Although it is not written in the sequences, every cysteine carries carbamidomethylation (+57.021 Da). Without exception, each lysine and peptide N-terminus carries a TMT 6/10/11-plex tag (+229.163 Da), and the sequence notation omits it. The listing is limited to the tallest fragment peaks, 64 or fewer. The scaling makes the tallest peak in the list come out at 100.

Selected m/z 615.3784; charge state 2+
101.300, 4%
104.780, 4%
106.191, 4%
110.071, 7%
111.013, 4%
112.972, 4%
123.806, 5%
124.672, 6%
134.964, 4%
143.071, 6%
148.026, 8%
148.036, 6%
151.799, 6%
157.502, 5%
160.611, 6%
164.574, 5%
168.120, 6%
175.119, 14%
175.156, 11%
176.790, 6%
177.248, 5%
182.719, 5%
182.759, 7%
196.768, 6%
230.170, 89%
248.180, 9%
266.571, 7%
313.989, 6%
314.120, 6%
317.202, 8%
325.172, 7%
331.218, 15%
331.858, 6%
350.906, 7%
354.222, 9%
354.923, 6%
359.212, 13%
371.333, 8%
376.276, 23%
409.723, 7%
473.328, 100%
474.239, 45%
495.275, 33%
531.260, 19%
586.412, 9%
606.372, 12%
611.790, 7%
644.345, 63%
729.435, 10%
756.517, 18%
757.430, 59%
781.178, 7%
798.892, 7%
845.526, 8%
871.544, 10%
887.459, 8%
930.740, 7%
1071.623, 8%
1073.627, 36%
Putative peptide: EDGLLPK
Confidence: 99%
Lower-ranked matches: none
Explained intensity: 58% | Cleavages seen: 6 of 6 | Species: Mus musculus | Measured neutral mass: 1228.742 Da | Residues the ladder does not order: none
Ions assigned: whole tag = 230.170, a1 = 331.218, b1 = 359.212, y1 = 376.276, y2 = 473.328, b2 = 474.239, b3 = 531.260, y3 = 586.412, p-H2O++ = 606.372, b4 = 644.345, a5 = 729.435, y5 = 756.517, b5 = 757.430, y6 = 871.544

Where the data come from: Sample: Mus musculus. Protease used: trypsin. The experiment used Orbitrap Fusion Lumos as its mass spectrometer.